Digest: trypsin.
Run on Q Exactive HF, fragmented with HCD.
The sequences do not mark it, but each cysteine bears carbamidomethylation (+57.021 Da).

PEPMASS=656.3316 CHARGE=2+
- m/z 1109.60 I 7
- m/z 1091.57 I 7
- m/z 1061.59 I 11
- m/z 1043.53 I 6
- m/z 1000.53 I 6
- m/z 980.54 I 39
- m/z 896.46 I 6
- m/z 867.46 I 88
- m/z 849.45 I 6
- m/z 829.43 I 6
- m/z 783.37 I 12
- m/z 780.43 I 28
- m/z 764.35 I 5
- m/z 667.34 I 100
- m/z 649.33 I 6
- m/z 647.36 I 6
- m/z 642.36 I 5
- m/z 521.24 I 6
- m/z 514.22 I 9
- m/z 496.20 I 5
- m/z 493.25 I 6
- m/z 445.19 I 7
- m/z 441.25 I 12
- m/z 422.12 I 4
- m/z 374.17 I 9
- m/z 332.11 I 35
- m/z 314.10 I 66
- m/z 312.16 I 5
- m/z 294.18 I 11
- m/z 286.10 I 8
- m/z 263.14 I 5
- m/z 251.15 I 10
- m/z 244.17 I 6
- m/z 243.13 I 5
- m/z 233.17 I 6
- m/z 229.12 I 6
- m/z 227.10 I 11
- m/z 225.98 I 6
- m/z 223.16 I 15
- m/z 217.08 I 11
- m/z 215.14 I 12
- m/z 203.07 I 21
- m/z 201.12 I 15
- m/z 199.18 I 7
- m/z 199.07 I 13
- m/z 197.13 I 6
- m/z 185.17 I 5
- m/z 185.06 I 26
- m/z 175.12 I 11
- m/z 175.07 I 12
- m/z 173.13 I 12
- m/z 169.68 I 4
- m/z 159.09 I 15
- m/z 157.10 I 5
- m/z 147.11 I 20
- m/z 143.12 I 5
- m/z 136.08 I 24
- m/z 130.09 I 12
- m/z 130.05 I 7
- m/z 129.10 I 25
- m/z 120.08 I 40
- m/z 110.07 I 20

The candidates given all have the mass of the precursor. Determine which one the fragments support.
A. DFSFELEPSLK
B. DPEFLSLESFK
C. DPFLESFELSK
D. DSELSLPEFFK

The answer is D, DSELSLPEFFK. The matched b and y ions number 1 for A, 2 for B, 1 for C and 10 for D.

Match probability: 90%
Peak labels: imm(F) 120.08, y1-18 129.10, y1-17 130.09, y1 147.11, LS-28 internal 173.13, a2 175.07, b2-18 185.06, SE-18 internal 199.07, LS internal 201.12, b2 203.07, EL-28 internal 215.14, SE internal 217.08, PE internal 227.10, EL internal 243.13, y2 294.18, b3-18 314.10, b3 332.11, PEF internal 374.17, y3 441.25, b4 445.19, b5-18 514.22, PEFF internal 521.24, y5-18 649.33, y5 667.34, y6 780.43, y7-18 849.45, y7 867.46, y8 980.54, y9-18 1091.57